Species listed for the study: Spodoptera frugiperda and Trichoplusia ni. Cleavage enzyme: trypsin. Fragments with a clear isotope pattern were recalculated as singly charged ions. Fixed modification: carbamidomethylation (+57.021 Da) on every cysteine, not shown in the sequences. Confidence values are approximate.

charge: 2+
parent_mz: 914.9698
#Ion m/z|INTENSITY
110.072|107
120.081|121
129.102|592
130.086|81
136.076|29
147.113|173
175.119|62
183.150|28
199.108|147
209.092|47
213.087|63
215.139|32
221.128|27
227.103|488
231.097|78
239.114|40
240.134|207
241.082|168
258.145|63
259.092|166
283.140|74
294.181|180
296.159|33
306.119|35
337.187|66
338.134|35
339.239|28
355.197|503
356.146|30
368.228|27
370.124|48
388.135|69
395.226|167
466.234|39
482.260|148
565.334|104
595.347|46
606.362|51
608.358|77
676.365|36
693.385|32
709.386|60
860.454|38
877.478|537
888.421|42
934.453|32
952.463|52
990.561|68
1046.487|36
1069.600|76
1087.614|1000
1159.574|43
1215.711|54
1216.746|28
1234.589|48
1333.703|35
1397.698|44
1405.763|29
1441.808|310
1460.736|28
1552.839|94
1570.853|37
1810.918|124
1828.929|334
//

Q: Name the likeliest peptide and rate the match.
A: EEEPEKPLPANLSTFK [0.99]

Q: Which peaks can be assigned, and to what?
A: 147.113 = y1, 294.181 = y2, 395.226 = y3, 482.260 = y4, 595.347 = y5, 709.386 = y6, 877.478 = y8, 990.561 = y9, 1087.614 = y10, 1215.711 = y11, 608.358 = y11^2+, 1441.808 = y13, 1570.853 = y14, 259.092 = b2, 388.135 = b3, 952.463 = b8, 1234.589 = b11, 129.102 = y1-18, 130.086 = y1-17, 860.454 = y8-17, 1069.600 = y10-18, 1552.839 = y14-18, 241.082 = b2-18, 370.124 = b3-18, 934.453 = b8-18, 231.097 = a2, 1828.929 = p, 199.108 = int. EP-28, 209.092 = int. EP-18, 227.103 = int. EP, 240.134 = int. EK-18, 258.145 = int. EK, 283.140 = int. PAN, 337.187 = int. PEK-18, 338.134 = int. EEP-18, 339.239 = int. KPL, 355.197 = int. PEK, 356.146 = int. EEP, 565.334 = int. PEKPL, 606.362 = int. PLPANL, 120.081 = immonium F

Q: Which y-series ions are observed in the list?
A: y1, y2, y3, y4, y5, y6, y8, y9, y10, y11, y13 and y14.

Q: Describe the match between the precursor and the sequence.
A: The m/z calculates to 914.9700, so the error is -0.2 ppm.